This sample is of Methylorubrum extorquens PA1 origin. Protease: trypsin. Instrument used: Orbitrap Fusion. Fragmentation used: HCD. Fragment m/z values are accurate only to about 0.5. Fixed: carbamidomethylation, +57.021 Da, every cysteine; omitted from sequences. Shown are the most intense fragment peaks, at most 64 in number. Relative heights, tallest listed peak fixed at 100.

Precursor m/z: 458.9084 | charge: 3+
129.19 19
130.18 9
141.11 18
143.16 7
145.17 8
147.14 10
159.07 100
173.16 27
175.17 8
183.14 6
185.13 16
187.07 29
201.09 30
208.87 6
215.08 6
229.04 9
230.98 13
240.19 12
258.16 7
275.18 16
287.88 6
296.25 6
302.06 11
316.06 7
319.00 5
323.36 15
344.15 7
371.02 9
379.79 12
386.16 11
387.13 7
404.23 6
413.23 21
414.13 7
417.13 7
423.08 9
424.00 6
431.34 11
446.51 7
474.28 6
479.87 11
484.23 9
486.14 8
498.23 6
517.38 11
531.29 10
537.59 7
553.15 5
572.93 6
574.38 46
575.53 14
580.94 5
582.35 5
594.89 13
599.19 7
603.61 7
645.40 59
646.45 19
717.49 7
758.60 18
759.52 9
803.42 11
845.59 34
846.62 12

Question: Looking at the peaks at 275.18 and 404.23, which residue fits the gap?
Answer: They sit 129.05 apart, and that matches glutamate (E) (residue mass 129.04).

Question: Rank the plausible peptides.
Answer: DADDLSIAGIEKK
Match confidence: firm, 99%

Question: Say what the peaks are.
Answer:
- y1+, 147.14
- a2+, 159.07
- b2+, 187.07
- y2-NH3+, 258.16
- y2+, 275.18
- y5++, 287.88
- b3+, 302.06
- y6++, 323.36
- y7++, 379.79
- y3+, 404.23
- b4+, 417.13
- y9++, 479.87
- y4+, 517.38
- y5+, 574.38
- y5+ isotope, 575.53
- y11++, 594.89
- y6+, 645.40
- y6+ isotope, 646.45
- y7+, 758.60
- y7+ isotope, 759.52
- y8+, 845.59
- y8+ isotope, 846.62

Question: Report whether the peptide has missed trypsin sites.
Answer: Count: 1. Location: after K12.

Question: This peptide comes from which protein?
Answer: Dihydrolipoyllysine-residue succinyltransferase component of 2-oxoglutarate dehydrogenase complex (odhB, A0AAX3WJI1), residues 323 to 335; number of other genes with the same peptide: 2.